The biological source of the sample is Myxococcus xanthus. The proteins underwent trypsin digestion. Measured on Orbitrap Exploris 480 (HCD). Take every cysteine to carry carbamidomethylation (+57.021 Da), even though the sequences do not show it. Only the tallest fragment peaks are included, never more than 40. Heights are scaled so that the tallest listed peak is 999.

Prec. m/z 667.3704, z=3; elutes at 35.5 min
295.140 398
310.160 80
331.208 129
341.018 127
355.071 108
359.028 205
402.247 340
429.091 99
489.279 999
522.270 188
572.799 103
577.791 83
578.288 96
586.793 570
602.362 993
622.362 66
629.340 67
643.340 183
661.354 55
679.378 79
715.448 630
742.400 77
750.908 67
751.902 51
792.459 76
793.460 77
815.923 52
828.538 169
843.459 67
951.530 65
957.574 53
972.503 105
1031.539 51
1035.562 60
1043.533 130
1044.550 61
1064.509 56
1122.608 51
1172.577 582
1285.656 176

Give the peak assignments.
331.208 -> y3, 402.247 -> y4, 489.279 -> y5, 522.270 -> b10^2, 577.791 -> b11-18^2, 578.288 -> b11-17^2, 586.793 -> b11^2, 602.362 -> y6, 643.340 -> b12^2, 715.448 -> y7, 792.459 -> y15-17^2, 828.538 -> y8, 843.459 -> b8, 957.574 -> y9, 972.503 -> b9, 1043.533 -> b10, 1172.577 -> b11, 1285.656 -> b12

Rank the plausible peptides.
1. VGNETKTLEAEILLSAVGR - 0.99

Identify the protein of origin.
Dihydrolipoyl dehydrogenase (BHS09_20770, A0AAE6G222), residues 254 to 272 (other genes whose proteins hold it: 1).

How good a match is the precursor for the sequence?
Theoretical m/z = 667.3723, thus error = -2.8 ppm.

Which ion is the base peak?
At m/z 489.279 the ion is y5, which denotes the last 5 residues (SAVGR), charge 1+.

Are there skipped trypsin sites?
No cut occurred after K6, so the count is 1.